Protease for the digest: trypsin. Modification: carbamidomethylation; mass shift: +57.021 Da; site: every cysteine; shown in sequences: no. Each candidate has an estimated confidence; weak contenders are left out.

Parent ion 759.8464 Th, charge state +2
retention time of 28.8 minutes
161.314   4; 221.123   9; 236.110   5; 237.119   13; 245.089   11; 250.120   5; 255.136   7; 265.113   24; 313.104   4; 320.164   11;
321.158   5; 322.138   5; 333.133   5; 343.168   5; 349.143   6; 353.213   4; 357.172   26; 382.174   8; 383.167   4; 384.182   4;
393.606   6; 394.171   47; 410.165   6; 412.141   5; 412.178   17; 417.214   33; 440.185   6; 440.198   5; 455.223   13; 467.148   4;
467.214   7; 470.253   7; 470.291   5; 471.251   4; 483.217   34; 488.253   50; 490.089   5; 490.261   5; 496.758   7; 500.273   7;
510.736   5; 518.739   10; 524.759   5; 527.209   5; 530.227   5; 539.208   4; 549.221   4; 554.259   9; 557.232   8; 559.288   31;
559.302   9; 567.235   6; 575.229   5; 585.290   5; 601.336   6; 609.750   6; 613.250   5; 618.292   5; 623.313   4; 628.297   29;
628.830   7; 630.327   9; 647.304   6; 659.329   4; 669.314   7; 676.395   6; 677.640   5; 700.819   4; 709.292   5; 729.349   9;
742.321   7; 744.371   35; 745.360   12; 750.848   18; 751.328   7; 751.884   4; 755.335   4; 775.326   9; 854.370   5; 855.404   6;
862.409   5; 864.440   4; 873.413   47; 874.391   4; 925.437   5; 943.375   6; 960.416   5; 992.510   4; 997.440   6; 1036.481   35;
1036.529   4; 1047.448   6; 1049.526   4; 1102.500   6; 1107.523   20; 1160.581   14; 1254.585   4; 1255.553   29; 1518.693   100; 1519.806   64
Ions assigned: 417.214 (y4); 488.253 (y5); 559.288 (y6); 630.327 (y7); 744.371 (y8); 873.413 (y9); 1036.481 (y10); 518.739 (y10^2); 1107.523 (y11); 554.259 (y11^2); 1254.585 (y12); 265.113 (b2); 412.178 (b3); 483.217 (b4); 775.326 (b6); 960.416 (b8); 1102.500 (b10); 343.168 (y3-NH3); 855.404 (y9-H2O); 669.314 (y13-H2O^2); 394.171 (b3-H2O); 943.375 (b8-NH3); 237.119 (a2); 384.182 (a3); 455.223 (a4); 750.848 (precursor-H2O^2); 751.328 (precursor-NH3^2); 1518.693 (precursor); 382.174 (internal-FAY)
ID: YTFAYENAAAGQGR (prob. 99%)
Modifications: none
Chemical formula: C67H95N19O22
Precursor error: -7.7 ppm
Intensity explained: 53%
Bond coverage: 9 of 13
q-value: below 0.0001
Neutral mass: 1517.678 Da
Residues the ladder does not order: Y1-T2, G11-R14